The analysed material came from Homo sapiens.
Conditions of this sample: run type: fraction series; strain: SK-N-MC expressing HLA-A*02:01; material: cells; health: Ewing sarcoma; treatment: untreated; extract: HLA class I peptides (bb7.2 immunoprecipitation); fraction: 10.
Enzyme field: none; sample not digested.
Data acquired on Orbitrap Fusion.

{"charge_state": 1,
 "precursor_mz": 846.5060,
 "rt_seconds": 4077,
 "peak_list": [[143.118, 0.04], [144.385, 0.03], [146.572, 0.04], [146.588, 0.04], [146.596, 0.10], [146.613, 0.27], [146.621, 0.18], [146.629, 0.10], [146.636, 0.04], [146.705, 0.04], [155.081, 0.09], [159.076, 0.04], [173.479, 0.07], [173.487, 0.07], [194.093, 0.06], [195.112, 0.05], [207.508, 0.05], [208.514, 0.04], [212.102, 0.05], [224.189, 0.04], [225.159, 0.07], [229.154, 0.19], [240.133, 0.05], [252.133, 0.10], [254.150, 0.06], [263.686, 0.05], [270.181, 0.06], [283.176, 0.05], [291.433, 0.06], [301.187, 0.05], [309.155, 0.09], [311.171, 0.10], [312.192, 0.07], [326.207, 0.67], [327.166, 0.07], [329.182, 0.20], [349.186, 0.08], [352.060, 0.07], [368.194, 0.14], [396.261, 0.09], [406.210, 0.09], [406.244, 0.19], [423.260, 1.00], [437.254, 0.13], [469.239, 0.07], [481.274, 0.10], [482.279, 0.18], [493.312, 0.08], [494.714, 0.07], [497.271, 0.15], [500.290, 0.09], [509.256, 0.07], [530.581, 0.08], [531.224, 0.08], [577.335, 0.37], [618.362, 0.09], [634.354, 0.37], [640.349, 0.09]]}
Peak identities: internal-GP (155.081) | internal-PP (195.112) | internal-GPG (212.102) | y2 (229.154) | internal-PGP (252.133) | b3 (270.181) | internal-GPGP (309.155) | y3 (326.207) | internal-PGPP (349.186) | b5-H2O (406.244) | y4 (423.260) | y6 (577.335) | b7 (618.362) | y7 (634.354)
Best match: VLGPGPPPL
Estimated confidence: 0.98
Next best: none
Precursor error: -2.8 ppm
Matched intensity: 48%
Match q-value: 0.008
From protein: Probable palmitoyltransferase ZDHHC24 (ZDHHC24, Q6UX98)
Residues: 38-46
Species: Homo sapiens
Observed mass: 845.499 Da
Order taken from the database: V1-L2, P4-G5, P8-L9